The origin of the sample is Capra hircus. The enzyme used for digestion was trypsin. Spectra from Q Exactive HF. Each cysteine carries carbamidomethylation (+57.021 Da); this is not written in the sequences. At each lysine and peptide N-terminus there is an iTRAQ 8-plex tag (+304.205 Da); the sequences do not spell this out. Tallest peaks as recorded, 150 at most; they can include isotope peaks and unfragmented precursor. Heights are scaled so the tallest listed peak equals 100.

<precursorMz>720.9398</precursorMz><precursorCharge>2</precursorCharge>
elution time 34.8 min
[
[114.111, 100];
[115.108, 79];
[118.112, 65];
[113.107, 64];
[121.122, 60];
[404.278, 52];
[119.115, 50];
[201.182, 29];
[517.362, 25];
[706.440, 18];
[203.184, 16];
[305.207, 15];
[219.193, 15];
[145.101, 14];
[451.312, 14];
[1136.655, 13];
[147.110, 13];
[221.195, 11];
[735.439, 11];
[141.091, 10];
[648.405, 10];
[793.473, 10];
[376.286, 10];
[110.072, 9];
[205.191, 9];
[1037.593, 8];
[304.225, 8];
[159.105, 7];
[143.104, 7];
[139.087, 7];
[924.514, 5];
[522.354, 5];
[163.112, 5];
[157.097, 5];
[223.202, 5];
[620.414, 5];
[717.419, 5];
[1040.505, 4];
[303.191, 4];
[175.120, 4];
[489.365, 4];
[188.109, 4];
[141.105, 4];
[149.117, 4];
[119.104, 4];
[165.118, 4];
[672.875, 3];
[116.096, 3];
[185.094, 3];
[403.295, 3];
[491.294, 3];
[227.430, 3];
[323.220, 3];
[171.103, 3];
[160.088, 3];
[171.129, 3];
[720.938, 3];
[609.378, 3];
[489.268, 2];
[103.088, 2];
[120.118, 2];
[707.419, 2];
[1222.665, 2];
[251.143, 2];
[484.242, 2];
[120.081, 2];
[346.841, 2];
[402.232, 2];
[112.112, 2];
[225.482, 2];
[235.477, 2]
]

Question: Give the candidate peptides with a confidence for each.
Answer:
* VLMSPSAK 99%

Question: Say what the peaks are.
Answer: 113.107 (tag reporter) | 114.111 (tag reporter) | 115.108 (tag reporter) | 118.112 (tag reporter) | 119.104 (tag reporter) | 119.115 (tag reporter) | 120.118 (tag reporter) | 121.122 (tag reporter) | 376.286 (a1) | 404.278 (b1) | 451.312 (y1) | 489.365 (a2) | 517.362 (b2) | 522.354 (y2) | 609.378 (y3) | 620.414 (a3) | 648.405 (b3) | 706.440 (y4) | 717.419 (b4-H2O) | 720.938 (prec++) | 735.439 (b4) | 793.473 (y5) | 924.514 (y6) | 1037.593 (y7)

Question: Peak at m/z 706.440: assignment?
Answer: For m/z 706.440, the assignment is y4: the last 4 residues (PSAK), charge 1+.

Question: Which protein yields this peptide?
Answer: inositol-polyphosphate 5-phosphatase (A0A8C2RHQ1), residues 412 to 419 (shared; other genes: 10).